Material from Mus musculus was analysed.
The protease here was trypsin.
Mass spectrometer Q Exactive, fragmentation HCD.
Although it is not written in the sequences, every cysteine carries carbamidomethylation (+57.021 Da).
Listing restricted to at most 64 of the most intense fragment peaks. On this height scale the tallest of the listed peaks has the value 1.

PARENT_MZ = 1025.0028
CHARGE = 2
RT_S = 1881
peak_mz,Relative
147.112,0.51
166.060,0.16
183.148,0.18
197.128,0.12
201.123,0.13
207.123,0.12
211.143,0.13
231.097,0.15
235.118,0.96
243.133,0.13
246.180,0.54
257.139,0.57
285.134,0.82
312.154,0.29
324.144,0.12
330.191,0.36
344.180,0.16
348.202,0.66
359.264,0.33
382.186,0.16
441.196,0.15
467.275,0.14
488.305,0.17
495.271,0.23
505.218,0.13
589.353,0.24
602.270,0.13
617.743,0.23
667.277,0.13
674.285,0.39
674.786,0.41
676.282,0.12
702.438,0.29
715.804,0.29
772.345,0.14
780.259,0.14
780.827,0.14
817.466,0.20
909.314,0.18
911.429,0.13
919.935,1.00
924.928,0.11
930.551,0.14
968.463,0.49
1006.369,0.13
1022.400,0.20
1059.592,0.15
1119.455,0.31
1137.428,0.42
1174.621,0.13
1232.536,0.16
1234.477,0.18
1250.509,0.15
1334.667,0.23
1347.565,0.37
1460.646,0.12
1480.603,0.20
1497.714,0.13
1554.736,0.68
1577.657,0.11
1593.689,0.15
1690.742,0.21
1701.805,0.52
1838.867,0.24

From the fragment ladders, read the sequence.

Precursor m/z 1025.0028 at 2+ works out to 2047.991 Da neutral mass.

The y series goes from the C-terminus, and its starting value is water plus a proton (19.018):
y1 147.112: +128.094 = K
y2 246.180: +99.068 = V
y3 359.264: +113.084 = L/I
y4 488.305: +129.041 = possibly E
y5 589.353: +101.048 = T
y6 702.438: +113.085 = L/I
y7 817.466: +115.028 = D
y8 930.551: +113.085 = L/I
y9 1059.592: +129.041 = E
y10 1174.621: +115.029 = D
y11 1334.667: +160.046 = C(+57.02)
y12 1497.714: +163.047 = Y
y13 1554.736: +57.022 = G
y14 1701.805: +147.069 = F
y15 1838.867: +137.062 = H
Difference between MH+ and the last y ion: 210.13 = a gap that fits L/I + P (order open)

b series read N-terminus first; origin at a proton (1.007):
b2 211.143: +210.136 = a gap that fits L/I + P (order open)
b3 348.202: +137.059 = H
b4 495.271: +147.069 = F
b(n) 1119.455: +624.184 = a stretch of undetermined residues
b(n) 1232.536: +113.081 = L/I
b(n) 1347.565: +115.029 = D
b(n) 1460.646: +113.081 = L/I
b(n) 1690.742: +230.096 = a gap that fits E + T, or M + V (order open)
Step from the last b ion to MH+ less water: 340.25 = a stretch of undetermined residues

These singly charged ions give only part of the sequence: {210.136}HFGYCDELDLT{129.041}LVK. L is written for L/I.

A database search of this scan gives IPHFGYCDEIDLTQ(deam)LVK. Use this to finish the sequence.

IP weighs 210.137, for the gap of 210.136.
Q(deam) weighs 129.043, for the gap of 129.041.
Calculated mass 2047.992 Da; observed 2047.991 Da.

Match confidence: confident, 99%
Marked peaks: 147.112 y1+; 183.148 a2+; 207.123 PH-CO internal; 211.143 b2+; 231.097 TQ(deam) internal; 235.118 PH internal; 243.133 EI internal; 246.180 y2+; 257.139 HF-CO internal; 285.134 HF internal; 330.191 b3-H2O+; 344.180 LTQ(deam) internal; 348.202 b3+; 359.264 y3+; 382.186 PHF internal; 467.275 a4+; 488.305 y4+; 495.271 b4+; 505.218 HFGY internal; 589.353 y5+; 602.270 PHFGY internal; 674.285 b11++; 674.786 b11++ isotope; 702.438 y6+; 772.345 b13-H2O++; 817.466 y7+; 911.429 y15-NH3++; 919.935 y15++; 930.551 y8+; 968.463 y16++; 1059.592 y9+; 1119.455 b9+; 1174.621 y10+; 1232.536 b10+; 1334.667 y11+; 1347.565 b11+; 1460.646 b12+; 1497.714 y12+; 1554.736 y13+; 1690.742 b14+; 1701.805 y14+; 1838.867 y15+